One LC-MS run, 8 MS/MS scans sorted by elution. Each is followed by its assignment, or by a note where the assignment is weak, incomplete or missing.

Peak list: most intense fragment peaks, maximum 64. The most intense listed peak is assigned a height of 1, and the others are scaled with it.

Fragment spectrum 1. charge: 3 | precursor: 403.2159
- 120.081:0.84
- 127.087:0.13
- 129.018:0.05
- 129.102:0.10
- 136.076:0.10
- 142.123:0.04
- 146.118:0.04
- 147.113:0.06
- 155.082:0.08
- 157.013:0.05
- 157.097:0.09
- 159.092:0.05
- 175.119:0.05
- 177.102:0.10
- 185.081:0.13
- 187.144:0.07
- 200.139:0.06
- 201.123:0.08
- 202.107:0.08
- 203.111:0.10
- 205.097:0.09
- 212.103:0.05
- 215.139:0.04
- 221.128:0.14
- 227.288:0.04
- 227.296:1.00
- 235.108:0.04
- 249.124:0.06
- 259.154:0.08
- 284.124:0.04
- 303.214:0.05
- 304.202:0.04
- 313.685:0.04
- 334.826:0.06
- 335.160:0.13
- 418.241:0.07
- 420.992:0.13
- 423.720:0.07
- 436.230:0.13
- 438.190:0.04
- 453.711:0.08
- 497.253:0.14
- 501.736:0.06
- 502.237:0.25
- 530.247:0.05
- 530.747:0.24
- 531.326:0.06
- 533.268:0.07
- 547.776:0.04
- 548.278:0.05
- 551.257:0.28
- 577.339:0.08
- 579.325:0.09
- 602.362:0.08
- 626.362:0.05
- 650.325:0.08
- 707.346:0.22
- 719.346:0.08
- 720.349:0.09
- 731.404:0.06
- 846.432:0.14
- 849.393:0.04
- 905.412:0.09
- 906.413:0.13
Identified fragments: y1+ (147.113), y2+ (303.214), y4+ (531.326), y5+ (602.362), y6+ (731.404), y7+ (846.432), y7++ (423.720), y8++ (497.253), y9++ (547.776), b2+ (215.139), y1-H2O+ (129.102), a2+ (187.144), F immonium (120.081), y9++ 13C (548.278)
ID: LTFDEAEVRK 99%
PTMs: none; Bond coverage: 8 of 9; Species: Homo sapiens; Specificity: one end was not made by the enzyme; Order not fixed by the main ion series: E7-V8

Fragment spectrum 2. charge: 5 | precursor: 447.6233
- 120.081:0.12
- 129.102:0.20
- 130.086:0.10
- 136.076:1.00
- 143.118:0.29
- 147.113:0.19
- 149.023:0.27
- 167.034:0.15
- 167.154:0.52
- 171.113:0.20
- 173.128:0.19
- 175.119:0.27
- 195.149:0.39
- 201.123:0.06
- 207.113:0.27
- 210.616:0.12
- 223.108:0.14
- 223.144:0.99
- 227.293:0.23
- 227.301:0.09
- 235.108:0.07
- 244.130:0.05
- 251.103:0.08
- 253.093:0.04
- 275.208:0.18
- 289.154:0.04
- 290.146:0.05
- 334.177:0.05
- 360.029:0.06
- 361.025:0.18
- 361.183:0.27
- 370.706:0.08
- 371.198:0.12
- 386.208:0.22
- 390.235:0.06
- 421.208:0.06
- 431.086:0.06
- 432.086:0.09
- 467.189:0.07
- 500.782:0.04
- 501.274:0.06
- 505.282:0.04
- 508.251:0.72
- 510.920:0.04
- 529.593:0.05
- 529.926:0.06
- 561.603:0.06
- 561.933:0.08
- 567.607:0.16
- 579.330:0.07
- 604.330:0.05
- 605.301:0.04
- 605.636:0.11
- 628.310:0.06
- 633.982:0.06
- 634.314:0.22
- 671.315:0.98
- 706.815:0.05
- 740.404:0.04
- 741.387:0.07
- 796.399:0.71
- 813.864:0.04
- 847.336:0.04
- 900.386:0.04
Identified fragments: y1+ (147.113), y2+ (275.208), y3+ (390.235), y5+ (604.330), y6+ (741.387), y6++ (371.198), y8++ (501.274), y13+++ (529.593), y14+++ (567.607), y15+++ (605.301), y16+++ (634.314), b2+ (171.113), b3+ (334.177), b4+ (421.208), y1-H2O+ (129.102), y1-NH3+ (130.086), a2+ (143.118), int(HDVN[+0.9840]) (467.189), F immonium (120.081), Y immonium (136.076), y13+++ 13C (529.926)
ID: VAYSLNGHEFDFIHDVN[+0.9840]KK 95%
PTMs: deamidation on N17; Bond coverage: 11 of 18; Species: Homo sapiens; Order not fixed by the main ion series: V1-A2, G7-D11, F12-I13, D15-V16

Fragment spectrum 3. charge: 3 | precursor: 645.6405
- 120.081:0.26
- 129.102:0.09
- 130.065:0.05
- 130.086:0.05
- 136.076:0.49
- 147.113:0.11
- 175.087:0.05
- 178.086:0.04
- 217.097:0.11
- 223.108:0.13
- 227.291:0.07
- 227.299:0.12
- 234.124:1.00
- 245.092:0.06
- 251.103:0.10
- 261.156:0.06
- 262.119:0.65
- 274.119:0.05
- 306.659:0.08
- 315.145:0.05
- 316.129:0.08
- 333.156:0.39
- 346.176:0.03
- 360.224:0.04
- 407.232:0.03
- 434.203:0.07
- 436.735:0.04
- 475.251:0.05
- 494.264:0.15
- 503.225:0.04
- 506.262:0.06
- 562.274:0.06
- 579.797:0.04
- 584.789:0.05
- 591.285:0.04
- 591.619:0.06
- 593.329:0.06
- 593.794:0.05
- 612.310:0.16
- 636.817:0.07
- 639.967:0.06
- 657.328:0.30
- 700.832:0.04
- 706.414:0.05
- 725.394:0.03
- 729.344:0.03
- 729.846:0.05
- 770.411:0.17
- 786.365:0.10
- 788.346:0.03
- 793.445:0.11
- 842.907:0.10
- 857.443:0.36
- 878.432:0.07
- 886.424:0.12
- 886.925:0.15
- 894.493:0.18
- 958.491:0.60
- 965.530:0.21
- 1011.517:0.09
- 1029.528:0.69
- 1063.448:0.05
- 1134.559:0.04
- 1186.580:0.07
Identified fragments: y1+ (147.113), y2+ (261.156), y3+ (360.224), y4+ (475.251), y5+ (612.310), y5++ (306.659), y6+ (725.394), y7++ (436.735), y9+ (1134.559), y11++ (700.832), y12++ (729.344), y13++ (786.365), y14++ (842.907), y14+++ (562.274), y15++ (886.424), y15+++ (591.285), b2+ (251.103), b9+ (1063.448), b13++ (788.346), y1-H2O+ (129.102), y1-NH3+ (130.086), b3-H2O+ (346.176), a2+ (223.108), parent-NH3+++ (639.967), F immonium (120.081), Y immonium (136.076), y15+++ 13C (591.619), y12++ 13C (729.846), y15++ 13C (886.925)
ID: YSLNGHEFDFIHDVNK 99%
PTMs: none; Bond coverage: 13 of 15; Species: Homo sapiens; Specificity: one end was not made by the enzyme; Order not fixed by the main ion series: H6-E7, F8-D9

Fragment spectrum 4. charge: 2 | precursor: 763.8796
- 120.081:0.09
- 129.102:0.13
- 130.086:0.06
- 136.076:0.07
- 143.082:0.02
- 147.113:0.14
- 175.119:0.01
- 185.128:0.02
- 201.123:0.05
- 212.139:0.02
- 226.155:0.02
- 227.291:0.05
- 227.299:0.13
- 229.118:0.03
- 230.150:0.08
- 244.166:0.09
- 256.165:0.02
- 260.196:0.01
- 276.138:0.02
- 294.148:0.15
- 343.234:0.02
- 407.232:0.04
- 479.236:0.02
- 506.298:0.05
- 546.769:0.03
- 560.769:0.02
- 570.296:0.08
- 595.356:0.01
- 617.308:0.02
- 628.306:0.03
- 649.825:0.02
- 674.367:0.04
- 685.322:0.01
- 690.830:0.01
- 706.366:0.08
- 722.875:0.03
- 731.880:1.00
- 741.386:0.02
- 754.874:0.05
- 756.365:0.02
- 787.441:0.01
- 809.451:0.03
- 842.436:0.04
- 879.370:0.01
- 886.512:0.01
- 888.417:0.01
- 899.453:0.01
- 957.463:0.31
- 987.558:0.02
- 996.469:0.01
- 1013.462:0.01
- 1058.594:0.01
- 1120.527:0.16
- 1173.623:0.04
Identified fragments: y1+ (147.113), y2+ (294.148), y3+ (407.232), y4+ (570.296), y5+ (685.322), y7+ (899.453), y11++ (649.825), y12++ (706.366), b2+ (229.118), b6+ (628.306), b7+ (741.386), b8+ (842.436), b9+ (957.463), b9++ (479.236), b10+ (1120.527), b10++ (560.769), b11++ (617.308), b12++ (690.830), y1-H2O+ (129.102), y1-NH3+ (130.086), y2-CH4SO+ (230.150), y2-H2O+ (276.138), y3-CH4SO+ (343.234), y4-CH4SO+ (506.298), y8-H2O+ (996.469), y12-CH4SO++ (674.367), a2+ (201.123), parent-CH4SO++ (731.880), parent-H2O++ (754.874), int(LA) (185.128), Y immonium (136.076)
ID: DLAGRDLTDYLM[+15.9949]K 99%
PTMs: oxidation on M12; Bond coverage: 9 of 12; Specificity: one end was not made by the enzyme; Order not fixed by the main ion series: A3-D6

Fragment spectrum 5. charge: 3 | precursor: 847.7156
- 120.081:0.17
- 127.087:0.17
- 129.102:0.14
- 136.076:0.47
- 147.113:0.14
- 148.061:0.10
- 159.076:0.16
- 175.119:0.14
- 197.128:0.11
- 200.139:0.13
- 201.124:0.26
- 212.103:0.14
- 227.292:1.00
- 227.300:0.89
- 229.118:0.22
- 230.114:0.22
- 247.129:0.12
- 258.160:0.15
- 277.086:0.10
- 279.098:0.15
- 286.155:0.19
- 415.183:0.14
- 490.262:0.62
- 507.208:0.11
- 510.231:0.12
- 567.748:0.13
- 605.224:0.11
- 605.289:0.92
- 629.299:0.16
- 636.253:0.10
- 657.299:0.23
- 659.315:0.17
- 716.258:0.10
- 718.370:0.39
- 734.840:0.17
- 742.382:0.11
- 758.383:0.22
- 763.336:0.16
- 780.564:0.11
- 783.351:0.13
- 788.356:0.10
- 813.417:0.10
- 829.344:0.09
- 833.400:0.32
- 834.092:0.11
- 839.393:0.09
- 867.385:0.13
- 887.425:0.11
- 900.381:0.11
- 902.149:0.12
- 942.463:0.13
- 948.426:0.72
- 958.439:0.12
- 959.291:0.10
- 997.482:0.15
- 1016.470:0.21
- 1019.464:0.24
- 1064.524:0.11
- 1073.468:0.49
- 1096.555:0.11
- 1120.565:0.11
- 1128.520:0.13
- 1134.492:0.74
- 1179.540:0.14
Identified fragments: y1+ (147.113), y5+ (629.299), y6+ (742.382), y7+ (813.417), y8+ (942.463), y10+ (1128.520), y13++ (734.840), b5+ (510.231), b6+ (657.299), b9+ (958.439), b10+ (1073.468), b17++ (900.381), y1-H2O+ (129.102), y10-CH4SO+ (1064.524), y14-H2O++ (783.351), F immonium (120.081), Y immonium (136.076)
ID: GSIHDFPGFDPN[+0.9840]QDAEALYTAM[+15.9949]K 60%; alternatively GSIHDFPGFDPNQ[+0.9840]DAEALYTAM[+15.9949]K 25%
Species: Homo sapiens

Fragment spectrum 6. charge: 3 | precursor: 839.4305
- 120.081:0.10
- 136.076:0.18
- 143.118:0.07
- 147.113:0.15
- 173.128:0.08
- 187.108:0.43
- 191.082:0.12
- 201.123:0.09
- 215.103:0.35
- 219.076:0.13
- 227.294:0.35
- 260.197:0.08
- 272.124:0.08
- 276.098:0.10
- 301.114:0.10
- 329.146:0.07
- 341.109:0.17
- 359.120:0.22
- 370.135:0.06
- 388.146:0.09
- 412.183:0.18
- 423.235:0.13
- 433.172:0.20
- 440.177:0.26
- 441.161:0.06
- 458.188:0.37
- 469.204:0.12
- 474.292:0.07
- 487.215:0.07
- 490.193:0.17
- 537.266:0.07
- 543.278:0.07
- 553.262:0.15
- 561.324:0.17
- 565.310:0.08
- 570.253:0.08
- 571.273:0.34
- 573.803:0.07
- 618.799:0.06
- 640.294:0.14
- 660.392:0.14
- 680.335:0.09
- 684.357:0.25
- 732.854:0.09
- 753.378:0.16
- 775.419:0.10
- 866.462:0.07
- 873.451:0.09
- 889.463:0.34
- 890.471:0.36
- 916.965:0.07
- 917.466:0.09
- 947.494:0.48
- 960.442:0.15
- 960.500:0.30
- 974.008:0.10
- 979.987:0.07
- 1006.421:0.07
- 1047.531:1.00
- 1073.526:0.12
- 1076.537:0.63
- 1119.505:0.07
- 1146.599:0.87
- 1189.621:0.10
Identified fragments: y1+ (147.113), y2+ (260.197), y4+ (474.292), y5+ (561.324), y6+ (660.392), y7+ (775.419), y8+ (889.463), y9+ (960.500), y10+ (1047.531), y11+ (1146.599), y11++ (573.803), y17++ (873.451), y18++ (916.965), b3+ (359.120), b4+ (458.188), b5+ (571.273), b6+ (684.357), b3-H2O+ (341.109), b4-H2O+ (440.177), b4-NH3+ (441.161), b5-H2O+ (553.262), b7-H2O+ (753.378), b8-H2O+ (866.462), a5+ (543.278), int(IS-CO) (173.128), int(SV) (187.108), int(IS) (201.123), int(DV) (215.103), int(N[+0.9840]GQ) (301.114), int(NDV) (329.146), int(N[+0.9840]GQS) (388.146), y8+ 13C (890.471), y18++ 13C (917.466)
ID: ENDVIISIN[+0.9840]GQSVVSANDVSDVIK 85%; alternatively ENDVIISINGQ[+0.9840]SVVSANDVSDVIK 5%
PTMs: deamidation on N9; Bond coverage: 15 of 23; Species: Homo sapiens; Order not fixed by the main ion series: E1-D3, I8-V13, D21-V22

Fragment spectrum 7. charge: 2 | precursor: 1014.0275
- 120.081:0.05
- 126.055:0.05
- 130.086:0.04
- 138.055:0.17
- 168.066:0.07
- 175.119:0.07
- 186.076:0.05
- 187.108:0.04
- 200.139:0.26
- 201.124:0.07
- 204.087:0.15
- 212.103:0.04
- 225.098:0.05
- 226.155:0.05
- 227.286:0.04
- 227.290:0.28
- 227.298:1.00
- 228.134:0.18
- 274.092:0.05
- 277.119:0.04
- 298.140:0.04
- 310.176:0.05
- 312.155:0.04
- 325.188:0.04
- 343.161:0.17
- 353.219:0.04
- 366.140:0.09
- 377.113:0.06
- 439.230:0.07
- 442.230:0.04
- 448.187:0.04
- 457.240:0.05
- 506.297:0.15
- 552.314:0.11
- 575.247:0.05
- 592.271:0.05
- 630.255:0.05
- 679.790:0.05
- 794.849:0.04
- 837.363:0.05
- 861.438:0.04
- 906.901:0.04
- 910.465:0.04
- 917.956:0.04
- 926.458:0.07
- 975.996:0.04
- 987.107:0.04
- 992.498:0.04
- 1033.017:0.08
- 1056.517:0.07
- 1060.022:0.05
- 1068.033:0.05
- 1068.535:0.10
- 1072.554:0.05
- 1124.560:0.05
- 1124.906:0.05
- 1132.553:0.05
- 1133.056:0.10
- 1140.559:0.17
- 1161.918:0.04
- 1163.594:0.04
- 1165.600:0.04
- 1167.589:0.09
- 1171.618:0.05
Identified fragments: y2+ (310.176), y4+ (506.297), y7+ (910.465), y9+ (1140.559), b2+ (228.134), b4+ (457.240), y1-NH3+ (130.086), b4-H2O+ (439.230), b5-H2O+ (552.314), a2+ (200.139), int(QPV) (325.188), F immonium (120.081)
ID: NIQTIFAVTEEFQPVYK 85%
PTMs: none; Bond coverage: 6 of 16; Species: Homo sapiens; Specificity: one end was not made by the enzyme; Order not fixed by the main ion series: N1-I2, Q3-T4, I5-V8, T9-E10, E11-Q13, P14-V15, Y16-K17

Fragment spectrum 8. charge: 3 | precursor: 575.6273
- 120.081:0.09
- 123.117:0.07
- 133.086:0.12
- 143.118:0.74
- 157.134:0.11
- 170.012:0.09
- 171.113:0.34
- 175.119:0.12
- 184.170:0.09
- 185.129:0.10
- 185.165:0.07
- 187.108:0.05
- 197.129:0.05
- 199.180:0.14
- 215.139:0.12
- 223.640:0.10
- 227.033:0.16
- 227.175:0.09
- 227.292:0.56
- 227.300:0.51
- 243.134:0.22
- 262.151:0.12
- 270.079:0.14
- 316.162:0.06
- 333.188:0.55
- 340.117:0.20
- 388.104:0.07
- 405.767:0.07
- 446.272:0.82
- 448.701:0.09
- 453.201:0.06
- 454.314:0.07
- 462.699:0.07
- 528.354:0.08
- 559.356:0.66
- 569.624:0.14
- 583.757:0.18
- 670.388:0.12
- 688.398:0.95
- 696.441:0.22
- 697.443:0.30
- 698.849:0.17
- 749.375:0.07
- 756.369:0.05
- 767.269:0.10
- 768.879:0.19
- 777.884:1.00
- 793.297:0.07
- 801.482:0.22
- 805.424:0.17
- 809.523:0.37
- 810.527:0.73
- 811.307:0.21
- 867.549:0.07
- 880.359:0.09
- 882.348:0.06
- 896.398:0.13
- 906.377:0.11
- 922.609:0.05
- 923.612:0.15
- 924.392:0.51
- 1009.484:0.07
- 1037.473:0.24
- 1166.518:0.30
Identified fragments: y1+ (175.119), y2+ (262.151), y3+ (333.188), y4+ (446.272), y4++ (223.640), y5+ (559.356), y6+ (688.398), y7+ (801.482), y12++ (698.849), y13++ (749.375), y14++ (777.884), b2+ (171.113), b8+ (811.307), b9+ (924.392), b10+ (1037.473), b11+ (1166.518), y3-NH3+ (316.162), y6-H2O+ (670.388), y14-H2O++ (768.879), b8-H2O+ (793.297), b9-H2O+ (906.377), a2+ (143.118), a9+ (896.398), a10+ (1009.484), parent-H2O+++ (569.624), int(LA-CO) (157.134), int(LA) (185.129), int(TL-H2O) (197.129), int(LI-CO) (199.180), int(TL) (215.139), int(LI) (227.175), int(IE) (243.134)
ID: GLGTDEDTLIEILASR with a sodium ion in place of a proton (+21.982 Da) (unlocalised) 90%
Species: Homo sapiens

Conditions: This sample is of Homo sapiens origin. Enzymatic digestion was performed using trypsin. Spectra were acquired by HCD fragmentation; the instrument was Orbitrap Exploris 480.